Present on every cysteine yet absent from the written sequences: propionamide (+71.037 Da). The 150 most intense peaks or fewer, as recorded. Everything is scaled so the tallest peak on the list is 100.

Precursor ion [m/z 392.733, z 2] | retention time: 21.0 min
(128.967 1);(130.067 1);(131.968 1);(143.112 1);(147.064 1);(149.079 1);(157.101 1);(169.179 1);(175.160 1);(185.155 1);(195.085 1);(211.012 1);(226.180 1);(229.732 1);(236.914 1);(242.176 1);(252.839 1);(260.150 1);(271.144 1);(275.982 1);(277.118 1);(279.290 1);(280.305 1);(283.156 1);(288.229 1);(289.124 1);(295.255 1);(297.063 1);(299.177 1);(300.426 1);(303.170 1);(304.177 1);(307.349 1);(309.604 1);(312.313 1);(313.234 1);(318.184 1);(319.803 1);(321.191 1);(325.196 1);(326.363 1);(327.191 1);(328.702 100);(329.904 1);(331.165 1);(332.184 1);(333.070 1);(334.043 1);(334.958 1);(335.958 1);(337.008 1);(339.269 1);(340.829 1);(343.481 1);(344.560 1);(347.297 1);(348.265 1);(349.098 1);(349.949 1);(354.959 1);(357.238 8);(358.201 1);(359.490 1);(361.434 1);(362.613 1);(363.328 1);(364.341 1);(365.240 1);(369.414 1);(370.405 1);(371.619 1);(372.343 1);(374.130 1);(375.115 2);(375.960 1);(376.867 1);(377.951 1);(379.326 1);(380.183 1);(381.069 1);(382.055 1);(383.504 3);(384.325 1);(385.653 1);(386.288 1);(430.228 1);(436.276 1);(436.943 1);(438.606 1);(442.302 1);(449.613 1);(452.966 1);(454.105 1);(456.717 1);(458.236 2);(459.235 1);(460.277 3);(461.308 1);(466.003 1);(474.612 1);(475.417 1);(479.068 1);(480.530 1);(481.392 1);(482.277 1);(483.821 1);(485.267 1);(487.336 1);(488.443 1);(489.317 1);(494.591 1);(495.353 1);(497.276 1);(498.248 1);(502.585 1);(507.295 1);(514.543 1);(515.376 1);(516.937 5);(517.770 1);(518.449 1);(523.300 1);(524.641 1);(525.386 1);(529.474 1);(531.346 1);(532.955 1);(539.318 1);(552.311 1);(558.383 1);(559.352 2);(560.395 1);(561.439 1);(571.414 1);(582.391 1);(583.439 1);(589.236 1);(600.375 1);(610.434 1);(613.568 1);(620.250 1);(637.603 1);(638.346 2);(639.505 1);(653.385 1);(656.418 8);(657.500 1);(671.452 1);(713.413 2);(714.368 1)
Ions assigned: 325.196 is b(4) | 328.702 is y(6)++ | 460.277 is y(4) | 559.352 is y(5) | 638.346 is b(7) | 656.418 is y(6) | 713.413 is y(7)
Leading candidate: AGPVEALK (prob. 99%)
Modified residues: none
Calculated monoisotopic mass: 783.4491 Da
Share of listed intensity explained: 66%
Backbone bonds with an ion: 5 of 7
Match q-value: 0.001
Observed mass: 783.451 Da

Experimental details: The sample: run type: fraction series; organism: Methanosaeta and Candidatus Velamenicoccus archaeovorus (enrichment culture); material: cells; medium: methanogenic medium with limonene as carbon source; extract: 10 000 S pellet (10kS cells); fraction: gel slice 02. For digestion, trypsin was used. Setup: LTQ Orbitrap Velos, CID.